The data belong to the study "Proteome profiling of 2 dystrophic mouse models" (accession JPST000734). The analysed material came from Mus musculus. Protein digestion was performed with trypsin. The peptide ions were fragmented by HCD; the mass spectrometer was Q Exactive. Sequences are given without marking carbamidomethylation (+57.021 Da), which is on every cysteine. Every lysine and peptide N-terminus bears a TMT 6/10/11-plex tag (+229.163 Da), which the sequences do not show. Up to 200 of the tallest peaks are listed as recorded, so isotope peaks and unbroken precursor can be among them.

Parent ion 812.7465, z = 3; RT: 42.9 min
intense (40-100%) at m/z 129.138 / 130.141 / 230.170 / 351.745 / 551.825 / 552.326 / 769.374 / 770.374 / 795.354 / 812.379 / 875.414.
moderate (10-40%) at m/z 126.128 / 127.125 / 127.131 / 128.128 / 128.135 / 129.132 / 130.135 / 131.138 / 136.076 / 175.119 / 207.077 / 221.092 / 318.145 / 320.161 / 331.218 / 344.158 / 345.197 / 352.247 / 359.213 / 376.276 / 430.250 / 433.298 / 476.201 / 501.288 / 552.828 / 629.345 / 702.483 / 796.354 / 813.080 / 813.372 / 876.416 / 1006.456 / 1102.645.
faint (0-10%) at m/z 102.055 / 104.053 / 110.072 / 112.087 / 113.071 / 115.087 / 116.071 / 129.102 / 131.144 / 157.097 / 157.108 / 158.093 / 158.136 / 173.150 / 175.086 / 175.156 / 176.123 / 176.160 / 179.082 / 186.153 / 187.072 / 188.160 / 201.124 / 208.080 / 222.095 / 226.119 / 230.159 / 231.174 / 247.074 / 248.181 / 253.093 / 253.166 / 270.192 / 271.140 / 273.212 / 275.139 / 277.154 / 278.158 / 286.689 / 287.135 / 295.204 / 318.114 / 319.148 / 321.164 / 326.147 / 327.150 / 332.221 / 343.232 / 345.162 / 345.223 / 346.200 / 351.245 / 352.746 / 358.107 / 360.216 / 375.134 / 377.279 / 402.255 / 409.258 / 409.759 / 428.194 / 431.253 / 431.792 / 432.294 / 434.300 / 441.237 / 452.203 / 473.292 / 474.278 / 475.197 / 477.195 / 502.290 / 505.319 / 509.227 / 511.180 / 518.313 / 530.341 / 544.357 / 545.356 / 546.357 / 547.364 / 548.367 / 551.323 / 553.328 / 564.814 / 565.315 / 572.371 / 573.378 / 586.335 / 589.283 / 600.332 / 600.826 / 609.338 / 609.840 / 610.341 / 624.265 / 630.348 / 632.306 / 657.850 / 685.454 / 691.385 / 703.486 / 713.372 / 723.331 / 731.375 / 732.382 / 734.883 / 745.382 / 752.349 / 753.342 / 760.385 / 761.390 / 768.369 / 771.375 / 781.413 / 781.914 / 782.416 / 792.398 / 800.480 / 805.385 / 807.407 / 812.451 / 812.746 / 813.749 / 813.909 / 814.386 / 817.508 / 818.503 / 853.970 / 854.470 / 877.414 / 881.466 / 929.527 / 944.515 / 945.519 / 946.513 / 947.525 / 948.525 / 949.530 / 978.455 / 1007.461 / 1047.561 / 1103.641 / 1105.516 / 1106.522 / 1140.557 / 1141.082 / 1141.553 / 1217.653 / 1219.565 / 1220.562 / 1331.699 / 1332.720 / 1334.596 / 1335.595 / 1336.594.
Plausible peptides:
* EAAQMDMVNDGVEDLRGK 99%
Modified residues: only the fixed ones
Monoisotopic mass: 2435.2190 Da
Backbone bonds with an ion: 15 of 17
Source protein: Glutathione S-transferase P 1 (Gstp1, P19157)
Location: 86-103
Measured neutral mass: 2435.218 Da
Peak annotations:
immonium E 102.055
immonium M 104.053
immonium R-NH3 112.087
reporter 126.128
reporter 127.125
reporter 127.131
reporter 128.128
reporter 128.135
internal GV-CO 129.102
reporter 129.132
reporter 129.138
reporter 130.135
reporter 130.141
reporter 131.138
reporter 131.144
internal GV 157.097
intact tag 230.170
intact tag isotope 231.174
internal MD 247.074
internal LR 270.192
internal AAQ 271.140
y3-NH3++ 286.689
y3++ 295.204
a1 331.218
a1 isotope 332.221
y4-NH3++ 343.232
internal MVN 345.162
y4++ 351.745
y4++ isotope 352.247
y4++ 2nd isotope 352.746
b1 359.213
b1 isotope 360.216
internal QMD 375.134
y1 376.276
y1 isotope 377.279
a2 402.255
y5++ 409.258
y5++ isotope 409.759
b2 430.250
b2 isotope 431.253
y2 433.298
y2 isotope 434.300
a3 473.292
b3 501.288
b3 isotope 502.290
y8++ 551.825
y8++ isotope 552.326
y8++ 2nd isotope 552.828
y8++ 3rd isotope 553.328
y3-NH3 572.371
y3-NH3 isotope 573.378
y9-H2O++ 600.332
y9-NH3++ 600.826
y9++ 609.338
y9++ isotope 609.840
y9++ 2nd isotope 610.341
b4 629.345
b4 isotope 630.348
y10-NH3++ 657.850
y4-NH3 685.454
y4 702.483
y4 isotope 703.486
b5 760.385
b5 isotope 761.390
y12++ 781.413
y12++ isotope 781.914
y12++ 2nd isotope 782.416
y5-NH3 800.480
p+++ 812.746
p+++ isotope 813.080
y5 817.508
b6 875.414
b6 isotope 876.416
b6 2nd isotope 877.414
y6-NH3 929.527
a7 978.455
b7 1006.456
b7 isotope 1007.461
y8 1102.645
y8 isotope 1103.641
b8 1105.516
b8 isotope 1106.522
b9 1219.565
b9 isotope 1220.562
b10 1334.596
b10 isotope 1335.595
b10 2nd isotope 1336.594